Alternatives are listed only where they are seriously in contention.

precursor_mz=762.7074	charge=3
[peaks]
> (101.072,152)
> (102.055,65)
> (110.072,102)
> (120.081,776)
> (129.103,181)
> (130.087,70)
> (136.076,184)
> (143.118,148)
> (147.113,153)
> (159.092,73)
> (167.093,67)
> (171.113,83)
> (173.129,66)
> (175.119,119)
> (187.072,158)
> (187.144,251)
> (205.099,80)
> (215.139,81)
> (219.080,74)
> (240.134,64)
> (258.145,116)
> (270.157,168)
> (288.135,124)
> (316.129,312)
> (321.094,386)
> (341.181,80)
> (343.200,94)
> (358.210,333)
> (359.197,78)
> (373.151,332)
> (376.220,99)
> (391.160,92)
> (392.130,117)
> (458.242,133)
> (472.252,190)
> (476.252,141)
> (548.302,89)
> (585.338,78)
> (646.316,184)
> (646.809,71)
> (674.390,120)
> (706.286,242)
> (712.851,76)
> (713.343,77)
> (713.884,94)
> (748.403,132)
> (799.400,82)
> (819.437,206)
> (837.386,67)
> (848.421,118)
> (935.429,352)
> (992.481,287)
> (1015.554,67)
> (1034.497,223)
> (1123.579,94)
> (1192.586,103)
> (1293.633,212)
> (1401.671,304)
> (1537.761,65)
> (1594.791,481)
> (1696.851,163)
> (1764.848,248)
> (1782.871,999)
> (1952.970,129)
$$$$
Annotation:
y1 147.113
y3 376.220
y5 548.302
y8 992.481
y10 1192.586
y11 1293.633
y12^2+ 712.851
y13 1537.761
y14 1594.791
y15^2+ 848.421
y16 1782.871
y18 1952.970
b2 187.072
b4 391.160
y1-18 129.103
y1-17 130.087
y2-17 258.145
y3-18 358.210
y3-17 359.197
y16-18 1764.848
b3-18 316.129
b4-18 373.151
a1 102.055
internal GI-28 143.118
internal GI 171.113
internal GF 205.099
imm Q 101.072
imm H 110.072
imm F 120.081
imm Y 136.076
Interpretation: EGFGISTGLMTTVH[Carbamidomethyl]SYTATQK, probability 0.70; else something unlisted, probability 0.30
Neutral mass: 2285.100 Da

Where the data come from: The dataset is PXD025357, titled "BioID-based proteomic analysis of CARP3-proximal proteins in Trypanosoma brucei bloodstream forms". In terms of species, the sample is from Trypanosoma brucei. Sample details: material: cells; time: bloodstream form. The sample was digested using trypsin. The instrument used was Q Exactive. Processing: isotope clusters collapsed and converted to charge 1; other peaks left as measured.